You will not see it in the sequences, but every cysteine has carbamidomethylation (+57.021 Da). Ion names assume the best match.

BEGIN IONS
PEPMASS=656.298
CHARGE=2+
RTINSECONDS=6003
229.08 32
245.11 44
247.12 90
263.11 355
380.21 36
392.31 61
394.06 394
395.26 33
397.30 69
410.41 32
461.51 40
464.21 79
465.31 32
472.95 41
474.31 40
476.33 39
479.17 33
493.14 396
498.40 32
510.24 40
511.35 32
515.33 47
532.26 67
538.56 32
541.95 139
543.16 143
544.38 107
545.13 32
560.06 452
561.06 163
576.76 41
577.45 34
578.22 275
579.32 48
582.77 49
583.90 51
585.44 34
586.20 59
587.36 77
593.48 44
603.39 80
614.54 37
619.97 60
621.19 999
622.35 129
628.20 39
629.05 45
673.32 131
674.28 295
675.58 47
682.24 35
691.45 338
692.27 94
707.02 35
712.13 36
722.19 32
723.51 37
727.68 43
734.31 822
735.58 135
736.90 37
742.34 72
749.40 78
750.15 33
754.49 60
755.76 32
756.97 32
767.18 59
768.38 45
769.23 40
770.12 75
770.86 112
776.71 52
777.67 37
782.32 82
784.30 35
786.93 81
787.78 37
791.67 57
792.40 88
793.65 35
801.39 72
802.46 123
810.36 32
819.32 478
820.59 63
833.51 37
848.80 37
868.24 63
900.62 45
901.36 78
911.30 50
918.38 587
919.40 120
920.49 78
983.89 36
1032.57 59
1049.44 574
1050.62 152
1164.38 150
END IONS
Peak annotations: 263.11 = y2 +DE, 394.06 = y3 +M, 493.14 = y4 +V, 621.19 = y5 +Q, 734.31 = y6 +I, 229.08 = b3 +NGG, 479.17 = b5 +YS, 578.22 = b6 +V, 691.45 = b7 +I, 819.32 = b8 +Q, 918.38 = b9 +V, 1049.44 = b10 +M, 1164.38 = b11 +D, 673.32 = b7-H2O, 674.28 = b7-NH3, 801.39 = b8-H2O, 901.36 = b9-NH3, 579.32 = b6 M+1, 622.35 = y5 M+1, 692.27 = b7 M+1, 919.40 = b9 M+1, 1050.62 = b10 M+1
Putative peptide: NGGYSVIQVMDE (prob. 0.99)
Elemental formula: C55H86N14O21S | Calculated monoisotopic mass: 1310.5813 Da | Explained intensity: 58% | Protein: Fatty acid synthase subunit beta (fas1, Q9UUG0) | Organism: Schizosaccharomyces pombe | Neutral mass: 1310.581 Da | Residues the ladder does not order: N1-G3, Y4-S5

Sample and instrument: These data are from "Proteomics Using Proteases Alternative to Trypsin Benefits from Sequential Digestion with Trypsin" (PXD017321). In terms of species, the sample is from Schizosaccharomyces pombe OY26. The sample: strain: oy26; material: whole cell lysate; extract: in-gel digest with GluC. The enzyme used for digestion was Glu-C. Mass spectrometer: LTQ Orbitrap Elite. Fragmentation method: CID. Low-resolution MS/MS; allow 0.5 m/z on fragment masses.